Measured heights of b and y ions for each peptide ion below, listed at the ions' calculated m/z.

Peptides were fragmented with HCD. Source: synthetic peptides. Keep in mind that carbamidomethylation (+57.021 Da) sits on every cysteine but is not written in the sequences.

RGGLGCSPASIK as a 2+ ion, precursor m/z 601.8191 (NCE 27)
[
	1056.526   9902 [b11]
	1046.530   800 [y11]
	943.441   10000 [b10]
	856.409   4600 [b9]
	688.320   6299 [b7]
	515.319   2300 [y5]
	472.224   2900 [b10²⁺]
	441.257   200 [b5]
	428.708   2300 [b9²⁺]
	393.190   1300 [b8²⁺]
	384.235   600 [b4]
	347.229   3501 [y3]
	344.663   200 [b7²⁺]
	260.197   4099 [y2]
	147.113   8599 [y1]
]

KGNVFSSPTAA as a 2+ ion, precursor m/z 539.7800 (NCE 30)
[
	989.505   1300 [b10]
	918.468   8799 [b9]
	817.420   400 [b8]
	720.367   10000 [b7]
	680.325   300 [y7]
	633.336   2000 [b6]
	546.303   2400 [b5]
	495.256   500 [b10²⁺]
	459.738   1300 [b9²⁺]
	446.225   800 [y5]
	409.214   300 [b8²⁺]
	399.235   2500 [b4]
	360.687   200 [b7²⁺]
	359.193   3501 [y4]
	300.167   300 [b3]
	262.140   400 [y3]
	186.124   200 [b2]
	161.092   7900 [y2]
]

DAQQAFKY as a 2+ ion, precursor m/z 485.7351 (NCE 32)
[
	784.399   1801 [y6]
	661.294   700 [b6]
	656.340   3000 [y5]
	528.282   3401 [y4]
	514.226   2400 [b5]
	457.245   3999 [y3]
	443.188   1700 [b4]
	315.130   2500 [b3]
	310.176   10000 [y2]
	187.071   6299 [b2]
	182.081   8901 [y1]
]

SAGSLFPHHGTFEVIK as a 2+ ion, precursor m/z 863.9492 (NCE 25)
[
	1467.702   1300 [b14]
	1311.684   1899 [y11]
	1164.616   10000 [y10]
	934.453   1500 [b9]
	930.504   1700 [y8]
	793.445   1400 [y7]
	790.896   2400 [b15²⁺]
	784.915   800 [y14²⁺]
	756.404   500 [y13²⁺]
	734.354   5200 [b14²⁺]
	684.820   2300 [b13²⁺]
	656.346   700 [y11²⁺]
	582.812   2200 [y10²⁺]
	563.282   1500 [b6]
	416.214   800 [b5]
	359.265   600 [y3]
	303.130   400 [b4]
	260.197   1899 [y2]
	147.113   1500 [y1]
]

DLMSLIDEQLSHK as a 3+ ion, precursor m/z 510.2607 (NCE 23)
[
	969.500   300 [y8]
	856.416   500 [y7]
	650.832   10000 [y11²⁺]
	585.312   4600 [y10²⁺]
	541.796   800 [y9²⁺]
	485.254   600 [y8²⁺]
	484.288   100 [y4]
	371.204   200 [y3]
	360.159   300 [b3]
	229.118   2100 [b2]
]

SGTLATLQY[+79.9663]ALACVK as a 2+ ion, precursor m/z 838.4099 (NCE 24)
[
	1529.707   200 [b14]
	1317.627   4600 [y11]
	1270.608   900 [b12]
	1246.590   10000 [y10]
	1199.571   1100 [b11]
	1145.542   6699 [y9]
	1086.487   800 [b10]
	1032.458   4600 [y8]
	1015.450   3301 [b9]
	904.400   3999 [y7]
	794.894   200 [y14²⁺]
	772.420   600 [b8]
	766.383   700 [y13²⁺]
	715.859   2400 [y12²⁺]
	661.370   1700 [y6]
	659.317   1100 [y11²⁺]
	644.361   800 [b7]
	623.799   700 [y10²⁺]
	590.333   1500 [y5]
	573.275   400 [y9²⁺]
	531.277   1400 [b6]
	477.249   3301 [y4]
	430.230   2600 [b5]
	406.212   3000 [y3]
	359.193   1200 [b4]
	246.181   600 [y2]
	246.108   1500 [b3]
	147.113   800 [y1]
]

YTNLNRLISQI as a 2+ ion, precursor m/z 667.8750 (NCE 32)
[
	1203.648   1300 [b10]
	1075.589   3101 [b9]
	1070.632   10000 [y9]
	988.557   8599 [b8]
	956.589   3601 [y8]
	875.473   4600 [b7]
	843.505   4500 [y7]
	762.389   3401 [b6]
	729.462   900 [y6]
	602.328   200 [b10²⁺]
	538.298   200 [b9²⁺]
	494.782   400 [b8²⁺]
	492.245   300 [b4]
	460.277   200 [y4]
	438.240   800 [b7²⁺]
	381.698   1300 [b6²⁺]
	379.161   2500 [b3]
	347.193   2200 [y3]
	265.118   4299 [b2]
	260.160   1300 [y2]
	132.102   1000 [y1]
]

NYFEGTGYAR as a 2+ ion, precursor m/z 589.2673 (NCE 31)
[
	1063.484   200 [y9]
	900.421   10000 [y8]
	753.353   6001 [y7]
	624.310   5298 [y6]
	567.289   600 [y5]
	466.241   900 [y4]
	425.182   1801 [b3]
	409.219   200 [y3]
	278.114   2200 [b2]
	246.156   200 [y2]
	175.119   500 [y1]
]

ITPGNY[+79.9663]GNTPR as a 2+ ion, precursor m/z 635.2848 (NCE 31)
[
	1055.431   1000 [y9]
	958.378   700 [y8]
	901.356   300 [y7]
	787.313   200 [y6]
	578.743   400 [y10²⁺]
	544.284   200 [y5]
	528.219   10000 [y9²⁺]
	479.693   100 [y8²⁺]
	272.172   300 [y2]
	215.139   200 [b2]
]

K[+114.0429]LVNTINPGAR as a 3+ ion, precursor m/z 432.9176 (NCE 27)
[
	842.448   100 [y8]
	783.472   500 [b6]
	728.405   200 [y7]
	670.388   5498 [b5]
	627.357   300 [y6]
	569.341   900 [b4]
	514.273   10000 [y5]
	455.298   600 [b3]
	400.230   4500 [y4]
	356.229   500 [b2]
	335.698   400 [b5²⁺]
	303.178   500 [y3]
	257.640   400 [y5²⁺]
	200.619   1100 [y4²⁺]
	175.119   400 [y1]
]

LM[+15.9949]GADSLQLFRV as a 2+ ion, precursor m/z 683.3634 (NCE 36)
[
	1252.635   200 [y11]
	1105.600   10000 [y10]
	1048.579   1200 [y9]
	977.541   3201 [y8]
	862.515   3601 [y7]
	775.482   1200 [y6]
	662.398   2100 [y5]
	534.340   1600 [y4]
	504.212   200 [b5]
	421.256   1300 [y3]
	318.148   1200 [b3]
	274.187   1000 [y2]
	261.127   1400 [b2]
]

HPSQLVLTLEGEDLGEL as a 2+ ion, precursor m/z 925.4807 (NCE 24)
[
	1589.817   1700 [b15]
	1532.796   2600 [b14]
	1419.711   5601 [b13]
	1304.684   3999 [b12]
	1188.599   1200 [y11]
	1175.642   1600 [b11]
	1118.620   8301 [b10]
	1075.515   1899 [y10]
	989.578   7300 [b9]
	974.468   2200 [y9]
	876.494   5498 [b8]
	861.384   3301 [y8]
	859.933   2800 [b16²⁺]
	795.412   4399 [b15²⁺]
	775.446   10000 [b7]
	766.901   3301 [b14²⁺]
	732.341   2700 [y7]
	710.359   5601 [b13²⁺]
	662.362   9600 [b6]
	652.846   2500 [b12²⁺]
	588.325   1600 [b11²⁺]
	563.294   2000 [b5]
	559.814   3999 [b10²⁺]
	546.277   1600 [y5]
	495.293   700 [b9²⁺]
	450.210   700 [b4]
	438.751   800 [b8²⁺]
	431.250   1801 [y4]
	318.166   2200 [y3]
	261.145   1600 [y2]
	235.119   2800 [b2]
	132.102   800 [y1]
]

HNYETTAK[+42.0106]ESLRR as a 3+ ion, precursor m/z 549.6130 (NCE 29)
[
	755.386   10000 [y12²⁺]
	736.860   400 [b12²⁺]
	698.365   6899 [y11²⁺]
	616.833   1300 [y10²⁺]
	552.312   1000 [y9²⁺]
	415.172   200 [b3]
	266.172   300 [y4²⁺]
	252.109   1700 [b2]
	175.119   500 [y1]
]